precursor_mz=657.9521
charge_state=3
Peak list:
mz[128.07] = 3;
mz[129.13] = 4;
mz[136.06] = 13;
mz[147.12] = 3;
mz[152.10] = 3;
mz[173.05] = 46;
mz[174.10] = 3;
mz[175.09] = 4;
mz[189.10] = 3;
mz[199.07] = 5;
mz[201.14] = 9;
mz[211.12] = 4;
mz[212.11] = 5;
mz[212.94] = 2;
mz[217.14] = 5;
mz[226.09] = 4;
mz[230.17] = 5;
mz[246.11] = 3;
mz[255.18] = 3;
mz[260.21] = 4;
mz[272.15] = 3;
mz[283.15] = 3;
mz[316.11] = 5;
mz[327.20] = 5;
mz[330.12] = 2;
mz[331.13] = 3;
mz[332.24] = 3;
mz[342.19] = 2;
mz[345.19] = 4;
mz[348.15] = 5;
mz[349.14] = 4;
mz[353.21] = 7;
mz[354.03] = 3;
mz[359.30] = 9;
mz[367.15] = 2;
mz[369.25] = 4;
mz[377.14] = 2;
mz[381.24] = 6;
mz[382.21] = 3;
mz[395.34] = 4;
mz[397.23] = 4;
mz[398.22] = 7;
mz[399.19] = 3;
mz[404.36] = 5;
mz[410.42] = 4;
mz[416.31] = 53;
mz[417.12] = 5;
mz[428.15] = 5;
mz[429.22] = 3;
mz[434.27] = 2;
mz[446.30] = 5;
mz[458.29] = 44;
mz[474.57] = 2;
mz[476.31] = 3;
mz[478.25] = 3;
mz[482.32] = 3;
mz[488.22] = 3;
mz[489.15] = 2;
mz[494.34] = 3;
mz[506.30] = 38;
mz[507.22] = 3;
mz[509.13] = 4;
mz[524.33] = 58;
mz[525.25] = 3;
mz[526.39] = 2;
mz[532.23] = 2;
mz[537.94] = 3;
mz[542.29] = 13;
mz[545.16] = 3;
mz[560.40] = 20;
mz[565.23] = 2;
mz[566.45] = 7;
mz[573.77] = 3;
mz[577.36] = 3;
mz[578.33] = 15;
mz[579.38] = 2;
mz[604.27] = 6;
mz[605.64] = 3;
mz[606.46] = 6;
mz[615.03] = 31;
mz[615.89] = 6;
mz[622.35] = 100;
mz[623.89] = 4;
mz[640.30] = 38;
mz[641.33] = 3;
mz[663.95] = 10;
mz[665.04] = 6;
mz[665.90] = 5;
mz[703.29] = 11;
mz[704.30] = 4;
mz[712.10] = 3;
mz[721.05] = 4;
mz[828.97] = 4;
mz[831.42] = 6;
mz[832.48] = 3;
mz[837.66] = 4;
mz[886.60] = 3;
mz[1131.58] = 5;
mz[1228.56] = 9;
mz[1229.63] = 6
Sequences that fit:
1. SIDTQTPGGADKGS[Phospho]NNSSR | 0.80
2. SIDTQTPGGADKGSNNSS[Phospho]R | 0.10
The doubt is over which residue is modified.
From protein: Protein FAM117B (Fam117b, Q3U3E2); Observed mass: 1970.834 Da
What each peak is, assuming the first: a2 173.05; b2 201.14; b3 316.11; y8-H3PO4 2+ 416.31; b5 545.16; y5-NH3 560.40; y13 2+ 663.95; y7-H3PO4 703.29; y7-H3PO4 isotope 704.30; y8-H3PO4 831.42; y8-H3PO4 isotope 832.48; y12-H3PO4 1131.58; b13 1228.56

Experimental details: The sample was prepared from Mus musculus. Which instrument? Orbitrap Fusion Lumos. Fragment m/z values are accurate only to about 0.5.